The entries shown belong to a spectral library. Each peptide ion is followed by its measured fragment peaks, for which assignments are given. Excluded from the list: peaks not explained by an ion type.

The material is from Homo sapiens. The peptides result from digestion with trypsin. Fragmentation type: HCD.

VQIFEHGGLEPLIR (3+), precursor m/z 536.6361
101.071 ... 5.8 imm(Q)
102.056 ... 5.8 imm(E)
110.072 ... 59.9 imm(H)
120.081 ... 40.4 imm(F)
175.119 ... 30.5 y1
183.149 ... 14.8 internal PL-CO
195.088 ... 11.6 internal HG
211.108 ... 19.4 b2-NH3
211.144 ... 11.7 internal PL
228.134 ... 34.2 b2
233.165 ... 14.5 internal IF-CO
249.098 ... 12.9 internal EH-H2O
249.673 ... 5.9 y4++
261.159 ... 8.1 internal IF
267.109 ... 11.7 internal EH
271.176 ... 5.8 y2-NH3
288.203 ... 6.5 y2
401.287 ... 5.2 y3
414.178 ... 6.6 internal FEH
481.314 ... 9.6 y4-NH3
487.283 ... 6.0 y9-H2O++
496.289 ... 42.7 y9++
498.340 ... 67.9 y4
627.385 ... 12.0 y5
634.346 ... 5.1 y11++
690.885 ... 5.2 y12++
740.474 ... 5.2 y6
746.406 ... 8.7 y13-NH3++
797.488 ... 26.1 y7
854.510 ... 100.0 y8
991.570 ... 26.9 y9
1120.611 ... 8.7 y10
1267.682 ... 5.7 y11
Estimated confidence: 99%